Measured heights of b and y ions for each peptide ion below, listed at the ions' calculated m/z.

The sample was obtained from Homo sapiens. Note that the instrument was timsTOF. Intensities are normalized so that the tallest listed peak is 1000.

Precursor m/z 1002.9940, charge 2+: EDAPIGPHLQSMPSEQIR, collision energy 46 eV
632.336 -- 1000 (y_5)
729.389 -- 698 (y_6)
817.384 -- 453 (b_8)
860.429 -- 582 (y_7)
930.468 -- 756 (b_9)
947.461 -- 582 (y_8)
1075.520 -- 756 (y_9)
1422.716 -- 105 (y_12)
1479.737 -- 279 (y_13)

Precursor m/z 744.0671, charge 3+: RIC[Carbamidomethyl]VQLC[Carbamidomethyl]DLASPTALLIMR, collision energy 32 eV
306.159 -- 478 (y_2)
329.179 -- 1000 (b_5++)
419.243 -- 765 (y_3)
430.223 -- 304 (b_3)
457.778 -- 861 (y_8++)
501.294 -- 235 (y_9++)
523.250 -- 696 (b_8++)
529.292 -- 609 (b_4)
532.328 -- 705 (y_4)
579.792 -- 835 (b_9++)
615.310 -- 783 (b_10++)
645.412 -- 939 (y_5)
657.350 -- 191 (b_5)
658.826 -- 705 (b_11++)
716.449 -- 644 (y_6)
770.434 -- 669 (b_6)
906.479 -- 765 (b_16++)
914.549 -- 496 (y_8)
1001.581 -- 922 (y_9)
1045.492 -- 644 (b_8)
1072.618 -- 696 (y_10)
1316.645 -- 478 (b_11)

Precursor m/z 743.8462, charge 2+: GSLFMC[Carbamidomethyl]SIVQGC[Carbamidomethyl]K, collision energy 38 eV
258.145 -- 321 (b_3)
364.165 -- 534 (y_3)
405.213 -- 177 (b_4)
492.223 -- 389 (y_4)
536.254 -- 290 (b_5)
591.292 -- 434 (y_5)
696.284 -- 253 (b_6)
704.376 -- 339 (y_6)
783.316 -- 231 (b_7)
791.408 -- 398 (y_7)
951.439 -- 461 (y_8)
1082.479 -- 1000 (y_9)
1229.548 -- 231 (y_10)

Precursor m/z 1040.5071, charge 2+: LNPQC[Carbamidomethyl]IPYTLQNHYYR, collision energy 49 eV
613.276 -- 1000 (b_5)
726.360 -- 841 (b_6)
823.413 -- 793 (b_7)
986.476 -- 683 (b_8)
1257.601 -- 825 (y_9)
1354.654 -- 651 (y_10)
1467.738 -- 492 (y_11)
1627.769 -- 317 (y_12)

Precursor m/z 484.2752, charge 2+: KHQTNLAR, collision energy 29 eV
266.161 -- 331 (b_2)
473.283 -- 138 (y_4)
574.331 -- 500 (y_5)
609.310 -- 146 (b_5)
702.389 -- 639 (y_6)
722.394 -- 231 (b_6)
793.432 -- 208 (b_7)
839.448 -- 1000 (y_7)

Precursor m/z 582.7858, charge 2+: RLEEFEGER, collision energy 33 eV
361.183 -- 447 (y_3)
490.226 -- 516 (y_4)
528.278 -- 460 (b_4)
637.294 -- 68 (y_5)
675.346 -- 379 (b_5)
766.337 -- 1000 (y_6)
804.389 -- 323 (b_6)
861.410 -- 230 (b_7)
895.379 -- 801 (y_7)
990.453 -- 155 (b_8)
1008.463 -- 484 (y_8)

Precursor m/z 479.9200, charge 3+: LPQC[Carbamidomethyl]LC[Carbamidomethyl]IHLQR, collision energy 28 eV
303.178 -- 510 (y_2)
333.706 -- 778 (y_5++)
339.203 -- 608 (b_3)
416.262 -- 183 (y_3)
470.263 -- 1000 (y_7++)
550.279 -- 765 (y_8++)
553.320 -- 569 (y_4)
614.308 -- 582 (y_9++)
662.834 -- 438 (y_10++)
666.405 -- 59 (y_5)
772.348 -- 438 (b_6)
826.435 -- 301 (y_6)
939.519 -- 497 (y_7)

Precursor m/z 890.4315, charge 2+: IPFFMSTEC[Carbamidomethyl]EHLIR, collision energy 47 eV
401.287 -- 1000 (y_3)
505.281 -- 607 (b_4)
538.346 -- 629 (y_4)
667.389 -- 292 (y_5)
1057.510 -- 629 (y_8)
1144.542 -- 540 (y_9)

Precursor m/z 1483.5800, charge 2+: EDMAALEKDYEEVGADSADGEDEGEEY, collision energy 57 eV
497.188 -- 575 (y_4)
518.192 -- 1000 (b_5)
626.230 -- 156 (y_5)
631.276 -- 376 (b_6)
741.257 -- 936 (y_6)
760.318 -- 440 (b_7)
870.300 -- 461 (y_7)
888.413 -- 156 (b_8)
927.321 -- 369 (y_8)
1003.440 -- 475 (b_9)
1042.348 -- 369 (y_9)
1113.385 -- 525 (y_10)
1166.503 -- 312 (b_10)
1200.417 -- 376 (y_11)
1295.546 -- 312 (b_11)
1315.444 -- 227 (y_12)
1386.482 -- 184 (y_13)
1443.503 -- 248 (y_14)
1523.657 -- 376 (b_13)

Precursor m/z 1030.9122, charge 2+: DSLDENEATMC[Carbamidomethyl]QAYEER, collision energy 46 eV
433.204 -- 500 (y_3)
596.267 -- 587 (y_4)
667.305 -- 190 (y_5)
674.263 -- 540 (b_6)
795.363 -- 421 (y_6)
874.342 -- 286 (b_8)
955.394 -- 722 (y_7)
1086.434 -- 1000 (y_8)
1187.482 -- 214 (y_9)
1258.519 -- 270 (y_10)

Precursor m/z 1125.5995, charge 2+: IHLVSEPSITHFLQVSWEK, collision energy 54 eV
364.234 -- 482 (b_3)
462.235 -- 482 (y_3)
463.303 -- 1000 (b_4)
679.377 -- 382 (b_6)
776.394 -- 365 (y_6)
976.546 -- 259 (b_9)
1274.653 -- 253 (y_10)
1602.864 -- 106 (b_14)

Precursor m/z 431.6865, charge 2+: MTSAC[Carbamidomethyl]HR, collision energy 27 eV
312.178 -- 445 (y_2)
472.209 -- 426 (y_3)
543.246 -- 65 (y_4)
630.278 -- 1000 (y_5)
688.254 -- 413 (b_6)
731.325 -- 123 (y_6)

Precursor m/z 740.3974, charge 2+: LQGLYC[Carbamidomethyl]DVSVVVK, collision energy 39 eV
242.150 -- 1000 (b_2)
246.181 -- 232 (y_2)
299.171 -- 797 (b_3)
345.250 -- 246 (y_3)
531.350 -- 609 (y_5)
575.319 -- 420 (b_5)
630.419 -- 565 (y_6)
735.349 -- 580 (b_6)
745.445 -- 515 (y_7)
850.376 -- 65 (b_7)
905.476 -- 312 (y_8)
1068.539 -- 515 (y_9)
1135.545 -- 232 (b_10)
1234.614 -- 775 (b_11)
1238.645 -- 703 (y_11)